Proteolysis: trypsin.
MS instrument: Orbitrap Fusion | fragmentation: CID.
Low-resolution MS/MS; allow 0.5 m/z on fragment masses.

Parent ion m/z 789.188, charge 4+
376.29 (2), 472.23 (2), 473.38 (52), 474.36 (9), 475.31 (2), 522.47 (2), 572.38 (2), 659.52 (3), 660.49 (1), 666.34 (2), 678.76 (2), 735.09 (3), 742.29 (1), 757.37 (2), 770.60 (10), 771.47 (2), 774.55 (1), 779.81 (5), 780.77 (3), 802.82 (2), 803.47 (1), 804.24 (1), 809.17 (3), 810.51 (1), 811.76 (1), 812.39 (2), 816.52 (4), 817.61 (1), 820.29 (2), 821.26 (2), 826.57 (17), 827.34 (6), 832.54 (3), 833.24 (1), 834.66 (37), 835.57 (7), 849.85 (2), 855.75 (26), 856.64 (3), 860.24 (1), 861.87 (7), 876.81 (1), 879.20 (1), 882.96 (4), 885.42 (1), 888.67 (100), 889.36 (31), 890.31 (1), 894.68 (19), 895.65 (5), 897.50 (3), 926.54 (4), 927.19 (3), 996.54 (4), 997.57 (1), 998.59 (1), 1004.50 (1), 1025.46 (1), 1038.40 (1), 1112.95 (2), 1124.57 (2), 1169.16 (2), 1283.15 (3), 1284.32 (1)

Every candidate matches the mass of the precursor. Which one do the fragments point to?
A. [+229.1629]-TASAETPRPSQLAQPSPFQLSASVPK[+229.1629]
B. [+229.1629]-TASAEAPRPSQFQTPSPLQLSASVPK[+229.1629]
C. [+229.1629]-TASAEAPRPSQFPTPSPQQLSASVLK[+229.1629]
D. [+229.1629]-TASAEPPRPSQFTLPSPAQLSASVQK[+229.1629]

Answer: A
b and y ions matched to peaks: 15 for A, 9 for B, 6 for C and 5 for D.

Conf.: 0.99
Peak annotations: 376.29 y1 | 473.38 y2 | 572.38 y3 | 659.52 y4 | 889.36 y23 3+ | 770.60 b13 2+ | 834.66 b14 2+ | 882.96 b15 2+ | 926.54 b16 2+ | 474.36 y2 isotope | 660.49 y4 isotope